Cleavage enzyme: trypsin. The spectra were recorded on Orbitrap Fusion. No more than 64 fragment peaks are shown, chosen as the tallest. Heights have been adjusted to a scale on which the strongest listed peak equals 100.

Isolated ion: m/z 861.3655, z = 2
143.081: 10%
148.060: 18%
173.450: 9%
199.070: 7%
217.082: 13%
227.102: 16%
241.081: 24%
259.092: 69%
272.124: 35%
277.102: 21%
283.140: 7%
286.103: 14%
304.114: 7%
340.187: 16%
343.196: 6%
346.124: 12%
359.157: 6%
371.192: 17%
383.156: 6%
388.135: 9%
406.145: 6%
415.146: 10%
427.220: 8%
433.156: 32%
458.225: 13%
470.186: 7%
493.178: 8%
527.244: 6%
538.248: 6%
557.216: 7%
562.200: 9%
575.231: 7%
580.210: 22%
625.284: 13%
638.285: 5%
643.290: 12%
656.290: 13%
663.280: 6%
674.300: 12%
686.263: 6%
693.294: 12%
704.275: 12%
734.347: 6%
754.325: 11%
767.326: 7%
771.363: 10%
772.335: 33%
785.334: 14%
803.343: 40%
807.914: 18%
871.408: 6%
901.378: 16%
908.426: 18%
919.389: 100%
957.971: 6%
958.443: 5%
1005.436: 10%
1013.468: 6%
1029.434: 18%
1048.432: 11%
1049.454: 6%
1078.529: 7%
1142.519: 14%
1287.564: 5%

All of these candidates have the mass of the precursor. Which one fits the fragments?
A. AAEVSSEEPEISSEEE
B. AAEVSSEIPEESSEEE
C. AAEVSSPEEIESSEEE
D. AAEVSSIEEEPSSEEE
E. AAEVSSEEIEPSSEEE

Choice A, AAEVSSEEPEISSEEE.

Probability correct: 0.99
Peak annotations:
919.389: y(8)
259.092: y(2)-H2O
803.343: b(8)
272.124: b(3)
433.156: int. SSEE
580.210: y(5)
277.102: y(2)
148.060: y(1)
1029.434: b(10)
371.192: b(4)
901.378: y(8)-H2O
227.102: int. EP
340.187: int. PEI
1142.519: b(11)
785.334: b(8)-H2O
286.103: int. SSE-H2O
217.082: int. SE
458.225: b(5)
656.290: b(7)-H2O
643.290: int. PEISSE
674.300: b(7)
693.294: y(6)
346.124: int. SEE
1048.432: y(9)
143.081: b(2)
562.200: y(5)-H2O
388.135: y(3)-H2O
493.178: y(4)
427.220: int. PEIS
304.114: int. SSE
199.070: int. SE-H2O
343.196: a(4)
406.145: y(3)
527.244: b(6)-H2O